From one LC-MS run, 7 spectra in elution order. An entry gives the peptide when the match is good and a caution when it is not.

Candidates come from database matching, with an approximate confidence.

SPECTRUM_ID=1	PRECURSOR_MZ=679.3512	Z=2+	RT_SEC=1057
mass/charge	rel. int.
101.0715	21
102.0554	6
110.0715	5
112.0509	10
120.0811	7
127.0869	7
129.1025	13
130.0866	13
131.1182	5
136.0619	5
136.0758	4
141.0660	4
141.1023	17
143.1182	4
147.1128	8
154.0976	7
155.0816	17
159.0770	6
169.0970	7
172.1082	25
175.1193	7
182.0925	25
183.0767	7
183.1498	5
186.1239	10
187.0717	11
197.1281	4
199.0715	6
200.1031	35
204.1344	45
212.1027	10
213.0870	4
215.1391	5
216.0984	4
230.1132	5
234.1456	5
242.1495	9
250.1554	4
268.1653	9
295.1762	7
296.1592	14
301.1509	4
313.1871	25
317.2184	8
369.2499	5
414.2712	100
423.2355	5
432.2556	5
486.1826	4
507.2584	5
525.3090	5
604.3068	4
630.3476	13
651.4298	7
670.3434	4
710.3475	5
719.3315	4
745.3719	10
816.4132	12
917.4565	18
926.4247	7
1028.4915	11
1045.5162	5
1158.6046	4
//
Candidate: no reliable match
Observed mass: 1356.688 Da

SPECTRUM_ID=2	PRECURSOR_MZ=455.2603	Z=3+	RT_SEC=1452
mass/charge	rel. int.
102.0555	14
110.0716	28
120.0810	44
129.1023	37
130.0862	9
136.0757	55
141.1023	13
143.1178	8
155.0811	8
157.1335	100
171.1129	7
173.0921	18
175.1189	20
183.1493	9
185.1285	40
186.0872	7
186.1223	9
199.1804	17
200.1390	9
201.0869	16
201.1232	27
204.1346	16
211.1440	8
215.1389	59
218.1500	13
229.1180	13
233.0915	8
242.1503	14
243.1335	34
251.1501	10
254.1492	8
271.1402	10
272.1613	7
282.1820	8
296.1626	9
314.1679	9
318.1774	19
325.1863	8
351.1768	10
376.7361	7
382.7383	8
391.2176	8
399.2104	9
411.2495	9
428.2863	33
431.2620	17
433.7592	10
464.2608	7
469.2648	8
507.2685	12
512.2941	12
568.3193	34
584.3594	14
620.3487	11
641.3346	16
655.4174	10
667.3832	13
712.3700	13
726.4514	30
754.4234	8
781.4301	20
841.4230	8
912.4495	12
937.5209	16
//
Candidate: no peptide assigned
Observed mass: 1362.759 Da

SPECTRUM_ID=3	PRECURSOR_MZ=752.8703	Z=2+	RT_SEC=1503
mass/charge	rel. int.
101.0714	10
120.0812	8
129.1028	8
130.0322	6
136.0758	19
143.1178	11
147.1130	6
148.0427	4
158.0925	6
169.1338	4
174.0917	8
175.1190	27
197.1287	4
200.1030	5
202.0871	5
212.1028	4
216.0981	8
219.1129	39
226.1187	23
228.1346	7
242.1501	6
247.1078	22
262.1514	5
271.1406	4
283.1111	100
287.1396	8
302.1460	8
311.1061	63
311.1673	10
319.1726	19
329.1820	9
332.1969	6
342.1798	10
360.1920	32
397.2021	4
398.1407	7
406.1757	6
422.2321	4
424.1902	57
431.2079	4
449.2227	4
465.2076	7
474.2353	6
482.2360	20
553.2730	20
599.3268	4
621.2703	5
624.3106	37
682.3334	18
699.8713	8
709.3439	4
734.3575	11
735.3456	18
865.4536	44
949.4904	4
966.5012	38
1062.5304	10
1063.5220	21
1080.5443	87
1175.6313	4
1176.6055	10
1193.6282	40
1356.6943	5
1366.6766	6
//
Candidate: M[Oxidation]YLNTIQAAYGSR isolated at M+1
Estimated probability: 99%
Observed mass: 1503.726 Da (M+1 peak)
Identified fragments: 283.1111 a2, 1080.5443 y10, 311.1061 b2, 424.1902 b3, 865.4536 y8, 1193.6282 y11, 966.5012 y9, 624.3106 y6, 360.1920 b3-CH4SO, 175.1190 y1, 247.1078 b2-CH4SO, 1063.5220 y10-NH3, 482.2360 y4, 553.2730 y5, 319.1726 y3, 136.0758 Imm-Y, 735.3456 b6-NH3, 734.3575 b6-H2O, 101.0714 Imm-Q, 1176.6055 y11-NH3, 1062.5304 y10-H2O, 329.1820 int LNT, 302.1460 y3-NH3, 216.0981 int NT, 228.1346 int LN, 465.2076 y4-NH3, 406.1757 b3-H2O, 158.0925 y1-NH3, 242.1501 int IQ, 474.2353 b4-CH4SO, 262.1514 y2, 621.2703 b5-H2O, 1356.6943 y12, 200.1030 int QA, 271.1406 int QAA

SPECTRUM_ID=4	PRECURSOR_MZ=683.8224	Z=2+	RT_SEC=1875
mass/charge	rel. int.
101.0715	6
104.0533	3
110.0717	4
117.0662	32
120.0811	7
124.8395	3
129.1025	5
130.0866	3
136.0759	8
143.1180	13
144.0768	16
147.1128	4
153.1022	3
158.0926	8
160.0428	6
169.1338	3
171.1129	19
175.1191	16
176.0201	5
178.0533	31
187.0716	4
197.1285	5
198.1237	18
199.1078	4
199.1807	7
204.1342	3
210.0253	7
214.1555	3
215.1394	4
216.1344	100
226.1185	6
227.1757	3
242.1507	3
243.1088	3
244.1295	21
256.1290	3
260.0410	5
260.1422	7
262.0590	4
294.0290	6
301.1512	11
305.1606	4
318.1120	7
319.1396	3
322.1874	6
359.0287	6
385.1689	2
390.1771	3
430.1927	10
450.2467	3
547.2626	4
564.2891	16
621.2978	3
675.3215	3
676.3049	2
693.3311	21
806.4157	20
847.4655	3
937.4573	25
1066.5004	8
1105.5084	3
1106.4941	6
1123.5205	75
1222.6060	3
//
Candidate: [Carbamidomethyl]-SVGEMIENQFR
Estimated probability: 55%
Observed mass: 1365.630 Da
Identified fragments: 216.1344 a2, 1123.5205 y9, 117.0662 a1, 937.4573 y7, 244.1295 b2, 693.3311 y5, 806.4157 y6, 564.2891 y4, 175.1191 y1, 301.1512 b3, 430.1927 b4, 158.0926 y1-NH3, 1066.5004 y8, 120.0811 Imm-F, 318.1120 int GEM, 101.0715 Imm-Q, 322.1874 y2, 226.1185 b2-H2O, 1106.4941 y9-NH3, 187.0716 int GE, 305.1606 y2-NH3, 547.2626 y4-NH3, 450.2467 y3, 104.0533 Imm-M, 1105.5084 y9-H2O, 243.1088 int NQ, 390.1771 int NQF, 676.3049 y5-NH3

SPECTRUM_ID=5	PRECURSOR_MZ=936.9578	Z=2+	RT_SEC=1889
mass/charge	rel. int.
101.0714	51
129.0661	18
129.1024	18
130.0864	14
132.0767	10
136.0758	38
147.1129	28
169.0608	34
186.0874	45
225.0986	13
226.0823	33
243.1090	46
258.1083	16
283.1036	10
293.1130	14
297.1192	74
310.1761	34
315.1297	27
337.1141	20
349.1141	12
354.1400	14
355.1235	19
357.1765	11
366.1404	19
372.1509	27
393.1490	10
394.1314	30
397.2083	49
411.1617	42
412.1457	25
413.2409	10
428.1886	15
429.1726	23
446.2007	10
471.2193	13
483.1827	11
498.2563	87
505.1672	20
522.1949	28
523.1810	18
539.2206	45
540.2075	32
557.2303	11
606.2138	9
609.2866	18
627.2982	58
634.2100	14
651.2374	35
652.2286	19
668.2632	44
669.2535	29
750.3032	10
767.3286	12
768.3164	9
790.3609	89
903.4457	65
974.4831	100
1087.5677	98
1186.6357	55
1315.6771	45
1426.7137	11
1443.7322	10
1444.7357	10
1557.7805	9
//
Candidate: EGQNQEVLALYETSYK isolated at M+1
Estimated probability: 99%
Observed mass: 1871.901 Da (M+1 peak)
Identified fragments: 974.4831 y8, 1087.5677 y9, 790.3609 y6, 498.2563 y4, 297.1192 b3-H2O, 903.4457 y7, 627.2982 y5, 1186.6357 y10, 101.0714 Imm-Q, 397.2083 y3, 243.1090 int QN, 1315.6771 y11, 539.2206 b5-H2O, 186.0874 int GQ, 668.2632 b6-H2O, 411.1617 b4-H2O, 136.0758 Imm-Y, 310.1761 y2, 169.0608 b2-H2O, 540.2075 b5-NH3, 669.2535 b6-NH3, 147.1129 y1, 372.1509 int NQE, 315.1297 b3, 412.1457 b4-NH3, 429.1726 b4, 609.2866 y5-H2O, 129.1024 y1-H2O, 258.1083 int QE, 428.1886 int GQNQ, 130.0864 y1-NH3, 293.1130 int YE, 354.1400 int NQE-H2O, 471.2193 int NQEV, 767.3286 b7-H2O, 357.1765 int QEV, 557.2303 b5, 1426.7137 y12-NH3, 413.2409 int EVLA, 1444.7357 y12 13C, 1443.7322 y12, 1557.7805 y13, 768.3164 b7-NH3

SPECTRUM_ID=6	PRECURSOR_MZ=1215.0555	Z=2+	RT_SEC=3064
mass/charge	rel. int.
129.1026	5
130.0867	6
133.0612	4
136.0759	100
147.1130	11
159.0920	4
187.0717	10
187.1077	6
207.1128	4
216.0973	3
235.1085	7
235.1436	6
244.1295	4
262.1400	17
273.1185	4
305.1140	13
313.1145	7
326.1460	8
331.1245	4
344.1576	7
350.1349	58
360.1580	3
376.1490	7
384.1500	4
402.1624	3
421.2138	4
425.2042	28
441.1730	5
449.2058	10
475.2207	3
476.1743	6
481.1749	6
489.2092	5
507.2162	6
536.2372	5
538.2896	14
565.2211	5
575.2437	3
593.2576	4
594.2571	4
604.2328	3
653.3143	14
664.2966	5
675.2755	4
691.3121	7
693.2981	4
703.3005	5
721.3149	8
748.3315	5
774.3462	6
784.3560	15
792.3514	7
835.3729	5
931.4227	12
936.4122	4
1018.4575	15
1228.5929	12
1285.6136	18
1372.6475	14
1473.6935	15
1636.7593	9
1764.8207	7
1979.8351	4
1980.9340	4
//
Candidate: DAYVSGAGAYTSGPLSFMDIYDK isolated at M+1
Estimated probability: 99%
Observed mass: 2428.096 Da (M+1 peak)
Identified fragments: 136.0759 Imm-Y, 350.1349 b3, 425.2042 y3, 1285.6136 y11, 262.1400 y2, 784.3560 y6, 1473.6935 y13, 1018.4575 y8, 653.3143 y5, 538.2896 y4, 1372.6475 y12, 931.4227 y7, 1228.5929 y10, 147.1130 y1, 187.0717 b2, 449.2058 b4, 1636.7593 y14, 721.3149 b8, 1764.8207 y16, 792.3514 b9, 235.1085 int AY, 691.3121 int PLSFMD, 130.0867 y1-NH3, 774.3462 b9-H2O, 481.1749 int SFMD, 187.1077 int VS, 129.1026 y1-H2O, 536.2372 b5, 664.2966 b7, 703.3005 b8-H2O, 594.2571 b6 13C, 593.2576 b6, 207.1128 int AY-CO, 273.1185 int SGAG, 244.1295 y2-H2O, 360.1580 int MDI, 575.2437 b6-H2O, 216.0973 int SGA

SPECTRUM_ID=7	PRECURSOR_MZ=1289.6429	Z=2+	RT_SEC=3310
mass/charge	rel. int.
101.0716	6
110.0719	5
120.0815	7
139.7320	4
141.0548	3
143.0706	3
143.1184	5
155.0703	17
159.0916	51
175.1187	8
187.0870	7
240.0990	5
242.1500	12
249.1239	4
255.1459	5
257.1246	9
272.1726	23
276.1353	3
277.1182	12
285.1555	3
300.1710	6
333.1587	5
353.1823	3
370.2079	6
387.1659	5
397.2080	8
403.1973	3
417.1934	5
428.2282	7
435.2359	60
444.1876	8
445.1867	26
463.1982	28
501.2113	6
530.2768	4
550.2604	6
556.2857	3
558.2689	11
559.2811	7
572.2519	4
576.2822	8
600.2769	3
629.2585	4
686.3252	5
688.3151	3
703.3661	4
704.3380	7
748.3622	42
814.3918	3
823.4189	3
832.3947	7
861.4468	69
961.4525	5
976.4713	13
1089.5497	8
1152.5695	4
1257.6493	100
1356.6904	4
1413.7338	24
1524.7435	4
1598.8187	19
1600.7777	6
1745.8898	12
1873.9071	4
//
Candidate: EFWLQQFGQGVPALDLPTDYPR isolated at M+1
Estimated probability: 99%
Observed mass: 2577.271 Da (M+1 peak)
Identified fragments: 1257.6493 y11, 861.4468 y7, 435.2359 y3, 159.0916 Imm-W, 748.3622 y6, 463.1982 b3, 445.1867 b3-H2O, 1413.7338 y13, 272.1726 y2, 1598.8187 y15, 976.4713 y8, 277.1182 b2, 1745.8898 y16, 242.1500 int LQ, 558.2689 b4-H2O, 257.1246 int QQ, 1089.5497 y9, 175.1187 y1, 576.2822 b4, 397.2080 int PALD, 704.3380 b5, 120.0815 Imm-F, 428.2282 int WLQ, 832.3947 b6, 370.2079 int LQQ, 550.2604 y4, 300.1710 int WL, 101.0716 Imm-Q, 255.1459 y2-NH3, 961.4525 b7-H2O, 686.3252 b5-H2O, 249.1239 a2, 276.1353 int QF, 814.3918 b6-H2O, 556.2857 int WLQQ, 285.1555 int QGV

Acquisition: The biological material was derived from Methylomonas sp. Recorded for this sample: strain: DH-1; material: cells; medium: nitrate mineral salts medium with 20% methane. Enzyme used for proteolysis: trypsin. The peptide ions were fragmented by HCD; the mass spectrometer was Q Exactive Plus.